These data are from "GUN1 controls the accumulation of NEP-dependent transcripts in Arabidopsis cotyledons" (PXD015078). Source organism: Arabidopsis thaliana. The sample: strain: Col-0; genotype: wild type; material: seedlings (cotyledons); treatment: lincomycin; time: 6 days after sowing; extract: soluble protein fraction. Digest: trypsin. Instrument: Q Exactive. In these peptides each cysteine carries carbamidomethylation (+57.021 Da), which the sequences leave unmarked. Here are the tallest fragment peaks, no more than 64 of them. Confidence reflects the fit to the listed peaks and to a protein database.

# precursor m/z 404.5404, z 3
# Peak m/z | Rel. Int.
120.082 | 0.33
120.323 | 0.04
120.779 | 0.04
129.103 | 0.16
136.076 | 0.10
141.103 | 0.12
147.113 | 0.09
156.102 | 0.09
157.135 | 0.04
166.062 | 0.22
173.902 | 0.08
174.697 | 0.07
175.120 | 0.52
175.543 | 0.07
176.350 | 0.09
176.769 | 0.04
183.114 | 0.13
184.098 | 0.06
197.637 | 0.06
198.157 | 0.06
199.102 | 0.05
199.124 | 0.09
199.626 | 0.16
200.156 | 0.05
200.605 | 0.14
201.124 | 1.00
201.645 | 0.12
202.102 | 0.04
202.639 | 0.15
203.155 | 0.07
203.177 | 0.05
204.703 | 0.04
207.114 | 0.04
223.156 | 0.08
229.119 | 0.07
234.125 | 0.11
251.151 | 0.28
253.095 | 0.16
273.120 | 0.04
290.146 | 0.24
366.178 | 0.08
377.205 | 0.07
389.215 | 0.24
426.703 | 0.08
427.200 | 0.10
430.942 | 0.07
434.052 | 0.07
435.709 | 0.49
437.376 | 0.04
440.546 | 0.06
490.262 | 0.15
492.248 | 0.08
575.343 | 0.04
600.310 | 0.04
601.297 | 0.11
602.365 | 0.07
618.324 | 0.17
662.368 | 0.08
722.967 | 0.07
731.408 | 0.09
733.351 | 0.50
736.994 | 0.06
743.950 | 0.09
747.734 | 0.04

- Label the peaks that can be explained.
  y1+ +R = 175.120 | y2+ +D = 290.146 | y3+ +V = 389.215 | y4+ +T = 490.262 | y5+ +Q = 618.324 | y6+ +D = 733.351 | y7++ +H = 435.709 | y8++ +I = 492.248 | b2+ +DL = 229.119 | y2-NH3+ = 273.120 | y5-H2O+ = 600.310 | y5-NH3+ = 601.297 | y7-H2O++ = 426.703 | y7-NH3++ = 427.200 | a2+ = 201.124 | internal-IH-CO = 223.156 | internal-IH = 251.151 | internal-HD = 253.095 | internal-IHD = 366.178

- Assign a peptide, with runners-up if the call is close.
  - DLIHDQTVDR (99%)